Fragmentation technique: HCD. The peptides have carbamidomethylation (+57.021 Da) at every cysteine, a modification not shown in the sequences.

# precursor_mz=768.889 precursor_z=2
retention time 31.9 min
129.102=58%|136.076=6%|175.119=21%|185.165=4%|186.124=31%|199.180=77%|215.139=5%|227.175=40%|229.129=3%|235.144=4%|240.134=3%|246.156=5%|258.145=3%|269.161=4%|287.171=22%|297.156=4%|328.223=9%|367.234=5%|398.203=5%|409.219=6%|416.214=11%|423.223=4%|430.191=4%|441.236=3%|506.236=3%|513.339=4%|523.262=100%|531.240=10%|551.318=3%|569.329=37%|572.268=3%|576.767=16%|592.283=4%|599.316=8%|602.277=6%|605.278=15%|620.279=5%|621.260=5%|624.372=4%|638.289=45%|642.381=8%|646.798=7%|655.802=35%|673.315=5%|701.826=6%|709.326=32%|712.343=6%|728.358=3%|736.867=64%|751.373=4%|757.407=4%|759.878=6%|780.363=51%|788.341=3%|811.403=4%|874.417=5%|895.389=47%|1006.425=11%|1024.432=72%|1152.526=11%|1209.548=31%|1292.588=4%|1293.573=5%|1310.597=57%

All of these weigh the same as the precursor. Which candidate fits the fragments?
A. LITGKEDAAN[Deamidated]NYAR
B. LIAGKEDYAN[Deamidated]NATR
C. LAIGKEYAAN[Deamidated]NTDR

A

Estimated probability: 0.99
Peak labels: 136.076: imm. Y | 175.119: y1 | 186.124: int GK | 199.180: a2 | 215.139: int IT | 227.175: b2 | 229.129: y2-NH3 | 240.134: int KE-H2O | 246.156: y2 | 258.145: int KE | 269.161: int TGK-H2O | 287.171: int TGK | 328.223: b3 | 367.234: b4-H2O | 409.219: y3 | 416.214: int TGKE | 430.191: int GKED | 441.236: b9-H2O^2 | 506.236: y4-NH3 | 513.339: b5 | 523.262: y4 | 576.767: y10^2 | 605.278: y11^2 | 621.260: y5-NH3 | 624.372: b6-H2O | 638.289: y5 | 642.381: b6 | 646.798: y12-H2O^2 | 655.802: y12^2 | 673.315: b13-NH3^2 | 709.326: y6 | 712.343: y13^2 | 757.407: b7 | 759.878: precursor-H2O^2 | 780.363: y7 | 895.389: y8 | 1006.425: y9-H2O | 1024.432: y9 | 1152.526: y10 | 1209.548: y11 | 1292.588: y12-H2O | 1293.573: y12-NH3 | 1310.597: y12